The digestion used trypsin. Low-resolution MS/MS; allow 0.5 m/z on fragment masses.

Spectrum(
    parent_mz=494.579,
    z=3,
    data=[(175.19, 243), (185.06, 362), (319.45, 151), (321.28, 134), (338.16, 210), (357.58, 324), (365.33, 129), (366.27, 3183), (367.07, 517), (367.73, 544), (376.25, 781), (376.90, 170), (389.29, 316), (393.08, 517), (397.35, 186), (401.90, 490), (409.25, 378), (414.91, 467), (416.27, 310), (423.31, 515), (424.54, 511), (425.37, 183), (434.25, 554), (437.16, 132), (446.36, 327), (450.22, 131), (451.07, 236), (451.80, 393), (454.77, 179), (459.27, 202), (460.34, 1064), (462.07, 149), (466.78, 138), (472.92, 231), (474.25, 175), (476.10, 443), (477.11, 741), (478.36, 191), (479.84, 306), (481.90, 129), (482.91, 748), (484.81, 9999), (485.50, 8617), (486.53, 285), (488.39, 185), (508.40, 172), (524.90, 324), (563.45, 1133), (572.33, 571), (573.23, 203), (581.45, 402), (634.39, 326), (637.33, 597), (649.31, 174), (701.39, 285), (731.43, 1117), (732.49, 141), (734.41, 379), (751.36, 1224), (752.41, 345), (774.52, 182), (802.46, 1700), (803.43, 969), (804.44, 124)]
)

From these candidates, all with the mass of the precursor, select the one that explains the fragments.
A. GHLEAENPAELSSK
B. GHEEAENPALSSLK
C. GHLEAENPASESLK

Choice A (GHLEAENPAELSSK).

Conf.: confident, 99%
Assignments: 434.25 (y4+); 563.45 (y5+); 634.39 (y6+); 731.43 (y7+); 366.27 (y7++); 423.31 (y8++); 637.33 (b6+); 751.36 (b7+); 376.25 (b7++); 460.34 (b9++); 524.90 (b10++); 581.45 (b11++); 732.49 (y7+ iso1); 752.41 (b7+ iso1)